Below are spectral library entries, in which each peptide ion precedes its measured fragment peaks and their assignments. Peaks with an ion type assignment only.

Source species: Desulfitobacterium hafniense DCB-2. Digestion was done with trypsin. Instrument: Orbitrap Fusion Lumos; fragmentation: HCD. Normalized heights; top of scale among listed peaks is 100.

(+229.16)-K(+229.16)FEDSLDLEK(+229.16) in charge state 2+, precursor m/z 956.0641
230.1718 100 whole tag
376.2788 39 y1
505.3224 15 y2
559.4377 16 a1
587.4328 32 b1
618.4072 41 y3
647.3633 12 b7++
706.5065 8 a2
733.4349 10 y4
734.5025 9 b2
835.5519 6 a3
846.5192 5 y5
863.5455 15 b3
933.5524 29 y6
947.0580 5 precursor-H2O++
978.5732 65 b4
1037.6123 4 a5
1048.5807 8 y7
1065.6062 11 b5
1150.6963 9 a6
1177.6237 7 y8
1178.6930 7 b6
1275.7048 4 b7-H2O
1293.7180 68 b7
1306.6807 2 y9-H2O
1324.6924 12 y9
1406.8010 9 b8
1507.8516 4 a9
1535.8455 9 b9
Estimated probability: 99%

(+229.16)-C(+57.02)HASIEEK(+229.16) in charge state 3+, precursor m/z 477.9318
110.0722 30 immonium H
159.0778 5 int(AS)
173.1299 20 int(SI-CO)
201.1250 3 int(SI)
230.1721 54 whole tag
264.1361 100 b2++
299.6552 42 b3++
334.1663 57 b4-H2O++
343.1715 61 b4++
362.2095 15 a1
376.2797 57 y1
390.2050 41 b1
487.3129 13 y2-H2O
499.2702 24 a2
505.3236 61 y2
527.2655 79 b2
570.3097 6 a3
598.3029 22 b3
616.3564 23 y3-H2O
634.3672 88 y3
657.3405 7 a4
667.3247 17 b4-H2O
685.3357 26 b4
747.4524 24 y4
816.4743 5 y5-H2O
834.4854 21 y5
Estimated probability: 99%

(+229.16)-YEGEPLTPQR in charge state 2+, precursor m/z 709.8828
158.0936 8 y1-NH3
175.1202 43 y1
230.1719 100 whole tag
286.1530 13 y2-NH3
294.1835 6 int(PLT-H2O)
312.1940 10 int(PLT)
365.2414 23 a1
383.2065 49 y3-NH3
393.2364 25 b1
400.2332 27 y3
484.2546 7 y4-NH3
494.2847 13 a2
522.2796 30 b2
579.3016 26 b3
694.3914 9 y6-NH3
700.8766 9 precursor-H2O++
805.3974 18 b5
890.4877 22 a6
897.4831 34 y8
918.4812 35 b6
991.5335 8 a7
1001.5181 17 b7-H2O
1019.5287 20 b7
1026.5264 27 y9
Estimated probability: 99%